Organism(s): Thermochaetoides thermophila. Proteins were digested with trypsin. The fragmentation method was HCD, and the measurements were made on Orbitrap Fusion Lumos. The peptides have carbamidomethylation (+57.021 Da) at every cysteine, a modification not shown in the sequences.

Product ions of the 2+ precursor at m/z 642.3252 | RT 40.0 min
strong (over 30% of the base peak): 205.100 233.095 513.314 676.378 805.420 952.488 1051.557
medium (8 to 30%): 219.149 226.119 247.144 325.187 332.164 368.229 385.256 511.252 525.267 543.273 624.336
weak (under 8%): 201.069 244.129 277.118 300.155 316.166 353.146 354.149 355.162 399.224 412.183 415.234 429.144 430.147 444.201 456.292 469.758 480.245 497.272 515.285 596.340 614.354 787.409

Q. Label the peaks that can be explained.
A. 385.26 y(3) +PIR | 456.29 y(4) +A | 513.31 y(5) +G | 676.38 y(6) +Y | 805.42 y(7) +E | 952.49 y(8) +F | 1051.56 y(9) +V | 233.10 b(2) +TM | 332.16 b(3) +V | 368.23 y(3)-NH3 | 787.41 y(7)-H2O | 205.10 a(2) | 219.15 internal VF-CO | 226.12 internal GAP | 247.14 internal VF | 277.12 internal FE

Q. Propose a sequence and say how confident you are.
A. TMVFEYGAPIR - confident

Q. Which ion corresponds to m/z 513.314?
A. The peak at m/z 513.314 is assigned to y(5), which represents the last 5 residues (GAPIR), charge 1+.